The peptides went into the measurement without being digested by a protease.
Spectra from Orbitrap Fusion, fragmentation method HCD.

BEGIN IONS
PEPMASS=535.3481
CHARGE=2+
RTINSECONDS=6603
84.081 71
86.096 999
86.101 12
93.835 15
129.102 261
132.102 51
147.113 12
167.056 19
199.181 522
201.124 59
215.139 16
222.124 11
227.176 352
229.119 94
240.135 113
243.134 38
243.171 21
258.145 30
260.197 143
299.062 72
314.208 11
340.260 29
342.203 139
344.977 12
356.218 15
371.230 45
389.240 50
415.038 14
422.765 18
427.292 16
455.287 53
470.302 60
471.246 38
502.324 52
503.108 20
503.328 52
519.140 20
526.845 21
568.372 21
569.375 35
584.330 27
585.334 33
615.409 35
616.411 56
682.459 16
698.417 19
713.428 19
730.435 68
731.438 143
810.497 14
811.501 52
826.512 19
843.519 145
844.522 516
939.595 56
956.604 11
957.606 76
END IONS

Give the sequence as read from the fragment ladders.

At charge 2+, a precursor m/z of 535.3481 gives a neutral mass of 1068.682 Da.

y series, C-terminal end first, starting from the mass of water plus a proton (19.018):
y1 132.102: +113.084 = L/I
y2 260.197: +128.095 = K
y3 389.240: +129.043 = E
y4 502.324: +113.084 = L/I
y5 615.409: +113.085 = L/I
y6 730.435: +115.026 = D
y7 843.519: +113.084 = L/I
y8 956.604: +113.085 = L/I
MH+ minus the last y ion: 113.08 = L/I

Take a proton (1.007) as the start and read the b series from the N-terminus:
b2 227.176: +226.169 = a gap consistent with L/I + L/I
b3 340.260: +113.084 = L/I
b4 455.287: +115.027 = D
b5 568.372: +113.085 = L/I
b7 810.497: +242.125 = a gap consistent with E + L/I, or K + N
Difference between MH+ less water and the last b ion: 241.18 = a gap consistent with K + L/I

We match the spectrum to LLLDILEKL, calculated mass 1068.679 Da. The masses do not tell L from I, so that choice is not read from the ladders.

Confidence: 99%
What each peak is: 84.081: immonium K-NH3, 86.096: immonium L/I, 132.102: y1, 199.181: a2, 201.124: int(LD-CO), 215.139: int(LE-CO), 227.176: b2, 229.119: int(LD), 240.135: int(EK-H2O), 243.134: int(LE), 243.171: y2-NH3, 258.145: int(EK), 260.197: y2, 340.260: b3, 342.203: int(LLD), 356.218: int(ILE), 371.230: y3-H2O, 389.240: y3, 427.292: a4, 455.287: b4, 471.246: int(DILE), 502.324: y4, 568.372: b5, 615.409: y5, 730.435: y6, 810.497: b7, 843.519: y7, 956.604: y8